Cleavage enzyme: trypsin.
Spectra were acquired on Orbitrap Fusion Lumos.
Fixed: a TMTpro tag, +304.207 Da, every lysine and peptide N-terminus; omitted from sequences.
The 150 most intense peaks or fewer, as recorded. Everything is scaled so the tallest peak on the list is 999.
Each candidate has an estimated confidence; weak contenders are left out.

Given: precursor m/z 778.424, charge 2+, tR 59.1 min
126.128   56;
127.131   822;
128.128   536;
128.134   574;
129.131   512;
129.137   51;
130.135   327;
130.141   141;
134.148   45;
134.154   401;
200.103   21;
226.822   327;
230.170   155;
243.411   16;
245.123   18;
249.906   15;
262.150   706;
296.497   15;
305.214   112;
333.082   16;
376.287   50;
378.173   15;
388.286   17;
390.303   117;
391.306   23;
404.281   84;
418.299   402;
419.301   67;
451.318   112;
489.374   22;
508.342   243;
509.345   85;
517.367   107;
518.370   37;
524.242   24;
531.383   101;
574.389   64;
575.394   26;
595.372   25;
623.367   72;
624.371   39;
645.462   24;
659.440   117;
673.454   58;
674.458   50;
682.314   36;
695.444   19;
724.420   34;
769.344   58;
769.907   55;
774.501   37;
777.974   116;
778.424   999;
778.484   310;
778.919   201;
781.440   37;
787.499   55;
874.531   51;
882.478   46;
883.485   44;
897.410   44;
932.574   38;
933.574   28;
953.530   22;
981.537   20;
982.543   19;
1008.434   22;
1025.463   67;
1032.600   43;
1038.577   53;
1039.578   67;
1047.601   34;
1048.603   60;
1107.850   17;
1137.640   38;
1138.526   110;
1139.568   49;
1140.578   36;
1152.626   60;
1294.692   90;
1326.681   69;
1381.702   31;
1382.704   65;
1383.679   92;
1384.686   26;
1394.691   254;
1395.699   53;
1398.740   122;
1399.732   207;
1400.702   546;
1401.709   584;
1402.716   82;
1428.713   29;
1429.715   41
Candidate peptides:
#1 LLQQSGTFDSR (0.99)
Calculated mass: 1554.8327 Da
Matched intensity: 57%
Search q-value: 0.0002
Precursor neutral mass: 1554.833 Da
What each peak is: 778.424 prec^2+ | 127.131 reporter | 262.150 y2 | 128.134 reporter | 128.128 reporter | 129.131 reporter | 418.299 b1 | 134.154 reporter | 130.135 reporter | 778.919 prec^2+ isotope | 130.141 reporter | 659.440 b3 | 390.303 a1 | 305.214 tag ion | 531.383 b2 | 1294.692 b9 | 1025.463 y9 | 419.301 b1 isotope | 769.344 y7 | 126.128 reporter | 769.907 prec-NH3^2+ | 787.499 b4 | 874.531 b5 | 129.137 reporter | 134.148 reporter | 897.410 y8 | 1032.600 b7 | 682.314 y6 | 524.242 y4 | 391.306 a1 isotope | 1008.434 y9-NH3 | 245.123 y2-NH3